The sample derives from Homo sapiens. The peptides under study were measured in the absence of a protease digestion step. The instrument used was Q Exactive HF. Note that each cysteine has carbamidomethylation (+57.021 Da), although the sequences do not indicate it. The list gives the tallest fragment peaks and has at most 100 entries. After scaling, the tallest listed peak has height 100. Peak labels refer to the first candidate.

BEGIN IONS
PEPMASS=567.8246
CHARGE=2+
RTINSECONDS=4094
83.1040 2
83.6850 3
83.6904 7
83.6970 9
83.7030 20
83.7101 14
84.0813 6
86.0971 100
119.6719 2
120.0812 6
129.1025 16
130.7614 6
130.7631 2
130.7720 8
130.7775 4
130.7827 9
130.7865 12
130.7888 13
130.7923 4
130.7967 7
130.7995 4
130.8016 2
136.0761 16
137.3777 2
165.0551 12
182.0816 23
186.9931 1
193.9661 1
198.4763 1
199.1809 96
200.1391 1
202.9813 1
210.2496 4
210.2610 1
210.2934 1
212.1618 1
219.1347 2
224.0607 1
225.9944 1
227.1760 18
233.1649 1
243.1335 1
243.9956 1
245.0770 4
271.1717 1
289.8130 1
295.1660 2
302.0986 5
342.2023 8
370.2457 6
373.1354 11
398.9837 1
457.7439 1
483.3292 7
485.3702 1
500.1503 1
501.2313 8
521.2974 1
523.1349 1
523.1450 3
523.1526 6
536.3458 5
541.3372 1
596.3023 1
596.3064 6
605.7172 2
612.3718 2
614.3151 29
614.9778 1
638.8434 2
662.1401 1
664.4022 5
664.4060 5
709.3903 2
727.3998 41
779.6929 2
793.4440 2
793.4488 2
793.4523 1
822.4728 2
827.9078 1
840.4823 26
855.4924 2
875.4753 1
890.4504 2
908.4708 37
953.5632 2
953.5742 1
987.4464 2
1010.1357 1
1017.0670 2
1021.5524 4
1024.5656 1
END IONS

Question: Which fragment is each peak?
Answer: y1 = 182.0816; y2 = 295.1660; y4 = 536.3458; y6 = 664.4022; y7 = 793.4440; y8 = 908.4708; y9 = 1021.5524; b2 = 227.1760; b3 = 342.2023; b7 = 727.3998; b8 = 840.4823; b9 = 953.5632; y8-H2O = 890.4504; b7-H2O = 709.3903; b8-H2O = 822.4728; a2 = 199.1809; int. AK = 200.1391; int. DE = 245.0770; int. DEG = 302.0986; int. GAKL = 370.2457; int. DEGA = 373.1354; K-NH3 immonium = 84.0813; L/I immonium = 86.0971; Y immonium = 136.0761

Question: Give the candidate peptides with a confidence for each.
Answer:
1. LLDEGAKLLY	99%